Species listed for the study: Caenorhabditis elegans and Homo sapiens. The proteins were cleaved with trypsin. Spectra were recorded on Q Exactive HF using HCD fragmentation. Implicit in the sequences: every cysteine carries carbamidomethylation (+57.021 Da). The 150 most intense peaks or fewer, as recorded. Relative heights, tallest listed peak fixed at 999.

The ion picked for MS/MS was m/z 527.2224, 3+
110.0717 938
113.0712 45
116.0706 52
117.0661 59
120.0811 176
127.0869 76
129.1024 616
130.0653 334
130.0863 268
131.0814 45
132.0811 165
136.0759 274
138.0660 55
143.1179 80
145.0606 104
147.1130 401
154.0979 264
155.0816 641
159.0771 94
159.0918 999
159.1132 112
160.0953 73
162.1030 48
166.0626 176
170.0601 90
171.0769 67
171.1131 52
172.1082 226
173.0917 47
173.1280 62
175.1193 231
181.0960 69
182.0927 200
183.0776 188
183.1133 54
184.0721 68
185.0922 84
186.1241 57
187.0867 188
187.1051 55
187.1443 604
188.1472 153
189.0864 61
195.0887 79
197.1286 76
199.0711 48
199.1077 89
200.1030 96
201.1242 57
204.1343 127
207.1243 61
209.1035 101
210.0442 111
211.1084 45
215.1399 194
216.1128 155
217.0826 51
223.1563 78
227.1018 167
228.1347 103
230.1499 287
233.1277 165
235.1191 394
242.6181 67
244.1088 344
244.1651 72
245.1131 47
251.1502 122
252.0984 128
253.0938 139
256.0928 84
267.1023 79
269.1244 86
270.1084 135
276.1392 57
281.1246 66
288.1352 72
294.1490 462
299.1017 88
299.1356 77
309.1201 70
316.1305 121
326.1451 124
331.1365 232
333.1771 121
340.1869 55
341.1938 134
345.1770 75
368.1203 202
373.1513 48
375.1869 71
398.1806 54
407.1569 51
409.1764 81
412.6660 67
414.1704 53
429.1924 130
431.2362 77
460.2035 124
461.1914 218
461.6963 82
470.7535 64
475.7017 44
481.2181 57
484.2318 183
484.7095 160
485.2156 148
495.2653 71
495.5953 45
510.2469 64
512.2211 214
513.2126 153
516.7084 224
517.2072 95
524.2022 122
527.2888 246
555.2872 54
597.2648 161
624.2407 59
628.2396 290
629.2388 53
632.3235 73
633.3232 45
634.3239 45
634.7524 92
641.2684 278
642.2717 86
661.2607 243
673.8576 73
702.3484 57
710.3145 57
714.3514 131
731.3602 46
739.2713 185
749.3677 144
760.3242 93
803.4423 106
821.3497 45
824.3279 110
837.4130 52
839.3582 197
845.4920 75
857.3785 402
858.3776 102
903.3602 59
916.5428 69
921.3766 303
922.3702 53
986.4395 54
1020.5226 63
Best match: QASGWEPYHDDM[+15.9949]K 99%
Elemental formula: C68H94N18O24S | Monoisotopic mass: 1578.6409 Da | Precursor mass error: +2.8 ppm | Matched intensity: 46% | Bond coverage: 8 of 12 | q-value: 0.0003 | From protein: Ectonucleotide pyrophosphatase/phosphodiesterase family member 6 (CELE_T03G6.3, Q22129) | Residues the ladder does not order: Q1-A2, S3-E6
Ion assignments: 110.0717 Imm-H; 129.1024 y1-H2O; 130.0863 y1-NH3; 136.0759 Imm-Y; 147.1130 y1; 159.0918 Imm-W; 160.0953 Imm-W iso1; 172.1082 a2; 182.0927 b2-H2O; 183.0776 b2-NH3; 200.1030 b2; 230.1499 y2-CH4SO; 269.1244 b3-H2O; 270.1084 b3-NH3; 276.1392 y2-H2O; 294.1490 y2; 299.1356 y5-CH4SO++; 326.1451 b4-H2O; 331.1365 y5++; 345.1770 y3-CH4SO; 368.1203 int. HDD; 373.1513 int. GWE; 398.1806 int. PYH; 409.1764 y3; 412.6660 y6++; 429.1924 y7-CH4SO++; 460.2035 y4-CH4SO; 461.1914 y7++; 461.6963 y7++ iso1; 512.2211 b5-H2O; 513.2126 b5-NH3; 516.7084 y8-H2O++; 517.2072 y8-H2O++ iso1; 524.2022 y4; 597.2648 y5-CH4SO; 628.2396 int. PYHDD; 629.2388 int. PYHDD iso1; 634.7524 b11-H2O++; 641.2684 b6-H2O; 642.2717 b6-H2O iso1; 661.2607 y5; 760.3242 y6-CH4SO; 824.3279 y6; 857.3785 y7-CH4SO; 858.3776 y7-CH4SO iso1; 903.3602 y7-H2O; 921.3766 y7